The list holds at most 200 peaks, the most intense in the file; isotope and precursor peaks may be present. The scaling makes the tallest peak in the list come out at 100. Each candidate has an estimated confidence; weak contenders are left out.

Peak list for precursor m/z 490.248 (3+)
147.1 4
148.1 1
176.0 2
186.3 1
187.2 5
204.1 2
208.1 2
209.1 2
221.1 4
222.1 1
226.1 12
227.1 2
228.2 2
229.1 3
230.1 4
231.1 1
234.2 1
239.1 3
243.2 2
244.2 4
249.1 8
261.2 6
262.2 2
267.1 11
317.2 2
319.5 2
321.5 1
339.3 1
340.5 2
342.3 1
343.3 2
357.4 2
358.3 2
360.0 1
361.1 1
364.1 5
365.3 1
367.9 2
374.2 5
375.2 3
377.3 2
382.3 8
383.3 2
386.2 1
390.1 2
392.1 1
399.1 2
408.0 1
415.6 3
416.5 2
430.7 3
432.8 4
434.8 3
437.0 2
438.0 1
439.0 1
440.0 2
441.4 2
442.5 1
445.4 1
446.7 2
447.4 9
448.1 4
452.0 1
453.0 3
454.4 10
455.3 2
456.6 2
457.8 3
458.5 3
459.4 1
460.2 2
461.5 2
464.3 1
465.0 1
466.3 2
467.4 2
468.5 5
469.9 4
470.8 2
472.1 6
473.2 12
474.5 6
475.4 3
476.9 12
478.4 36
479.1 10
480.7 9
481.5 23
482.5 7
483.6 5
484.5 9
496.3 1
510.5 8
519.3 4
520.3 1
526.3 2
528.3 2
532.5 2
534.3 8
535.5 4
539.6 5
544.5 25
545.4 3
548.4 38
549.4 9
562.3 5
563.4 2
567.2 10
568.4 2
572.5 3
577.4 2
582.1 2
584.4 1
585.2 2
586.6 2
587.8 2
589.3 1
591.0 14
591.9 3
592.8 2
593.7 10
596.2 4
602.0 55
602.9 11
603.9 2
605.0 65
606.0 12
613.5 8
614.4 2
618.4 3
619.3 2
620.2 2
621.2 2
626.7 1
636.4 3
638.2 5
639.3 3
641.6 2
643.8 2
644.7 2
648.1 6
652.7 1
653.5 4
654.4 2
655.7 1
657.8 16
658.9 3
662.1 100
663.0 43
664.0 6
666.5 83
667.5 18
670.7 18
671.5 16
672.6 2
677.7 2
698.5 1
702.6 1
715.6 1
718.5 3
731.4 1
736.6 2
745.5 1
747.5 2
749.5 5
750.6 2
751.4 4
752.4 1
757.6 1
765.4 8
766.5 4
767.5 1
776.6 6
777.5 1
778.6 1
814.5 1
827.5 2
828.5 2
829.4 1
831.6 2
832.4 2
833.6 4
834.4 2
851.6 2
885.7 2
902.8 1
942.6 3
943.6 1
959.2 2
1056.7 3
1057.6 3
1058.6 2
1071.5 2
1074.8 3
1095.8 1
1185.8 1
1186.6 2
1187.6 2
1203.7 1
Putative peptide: HEDNAAIRGMINK
Reliability: near certain
Mods: none | Formula: C60H101N21O20S | Calculated mass: 1467.7252 Da | Intensity explained: 40% | Bonds covered: 10 of 12 | Source protein: Large ribosomal subunit protein uL30 (rpmD, P19947) | Residues: 37-49 | Neutral mass: 1467.722 Da | Specificity: one end was not made by the enzyme
Identified fragments:
147.1 y1
239.1 a2
261.2 y2
267.1 b2
364.1 b3-H2O
374.2 y3
382.3 b3
383.3 b3 13C
454.4 b8 2+
484.5 precursor-H2O 3+
544.5 y10 2+
548.4 b10 2+
562.3 y5
563.4 y5 13C
567.2 b5
568.4 b5 13C
602.0 y11 2+
605.0 b11 2+
638.2 b6
662.1 b12 2+
666.5 y12 2+
718.5 y6
751.4 b7
752.4 b7 13C

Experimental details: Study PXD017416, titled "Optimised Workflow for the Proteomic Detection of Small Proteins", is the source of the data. The sample originates from Bacillus subtilis subsp. subtilis str. 168. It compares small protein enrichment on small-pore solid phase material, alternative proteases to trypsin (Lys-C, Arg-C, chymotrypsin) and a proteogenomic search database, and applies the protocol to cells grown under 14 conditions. The sample: strain: 168 trp+; material: cells (intracellular proteins); extract: Lys-C digest; method: LTQ Orbitrap Elite, CID. Peptides were generated by digestion with trypsin. Fragmentation was done with CID. Fragment m/z values are accurate only to about 0.5.